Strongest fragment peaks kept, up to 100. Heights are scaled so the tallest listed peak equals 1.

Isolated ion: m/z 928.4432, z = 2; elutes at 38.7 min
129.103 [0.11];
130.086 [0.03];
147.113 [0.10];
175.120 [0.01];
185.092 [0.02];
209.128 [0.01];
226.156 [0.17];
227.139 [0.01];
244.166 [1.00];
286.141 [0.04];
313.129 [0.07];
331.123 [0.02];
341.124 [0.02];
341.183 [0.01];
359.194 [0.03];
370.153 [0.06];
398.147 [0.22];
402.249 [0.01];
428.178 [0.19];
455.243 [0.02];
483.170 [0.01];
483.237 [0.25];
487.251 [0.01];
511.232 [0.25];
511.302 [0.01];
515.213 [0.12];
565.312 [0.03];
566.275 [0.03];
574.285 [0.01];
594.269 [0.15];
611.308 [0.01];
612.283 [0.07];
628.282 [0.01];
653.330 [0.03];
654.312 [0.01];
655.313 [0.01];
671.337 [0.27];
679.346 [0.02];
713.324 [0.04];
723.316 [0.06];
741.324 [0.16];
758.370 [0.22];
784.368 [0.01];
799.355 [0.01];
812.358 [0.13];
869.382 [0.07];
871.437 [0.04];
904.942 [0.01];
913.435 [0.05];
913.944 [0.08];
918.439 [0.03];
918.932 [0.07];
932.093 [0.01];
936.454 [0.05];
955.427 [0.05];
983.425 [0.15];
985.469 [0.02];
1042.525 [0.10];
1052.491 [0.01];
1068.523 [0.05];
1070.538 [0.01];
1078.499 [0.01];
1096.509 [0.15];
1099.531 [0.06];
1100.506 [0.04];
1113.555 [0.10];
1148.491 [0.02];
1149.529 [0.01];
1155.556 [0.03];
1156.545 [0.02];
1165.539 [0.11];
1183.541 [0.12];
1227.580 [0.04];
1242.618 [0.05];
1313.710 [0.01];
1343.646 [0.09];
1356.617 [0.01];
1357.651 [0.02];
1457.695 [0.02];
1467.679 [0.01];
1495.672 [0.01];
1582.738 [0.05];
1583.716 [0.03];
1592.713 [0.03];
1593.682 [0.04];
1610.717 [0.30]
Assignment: [Acetyl]-HYGLTEAGNISPSQDPK (confidence 0.90)
Modifications: acetylation on the N-terminus | Formula: C80H122N22O29 | Theoretical neutral mass: 1854.8748 Da | Precursor error: -1.6 ppm | Intensity explained: 40% | Protein: Spermatogenesis-associated protein 20 (SPATA20, Q8TB22) | Protein positions: 432-448 | Observed mass: 1854.872 Da | Order not fixed by the main ion series: H1-L4, T5-E6, G8-I10
Annotation:
129.103 → y1-18
130.086 → y1-17
147.113 → y1
226.156 → y2-18
227.139 → y2-17
244.166 → y2
331.123 → internal SQD
341.183 → y3-18
359.194 → y3
428.178 → internal PSQD
487.251 → y4
574.285 → y5
653.330 → y6-18
654.312 → y6-17
671.337 → y6
758.370 → y7
1042.525 → y10
1113.555 → y11
1343.646 → y13

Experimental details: Taxonomy: Homo sapiens. Proteins were proteolysed with trypsin. Fragmented by HCD.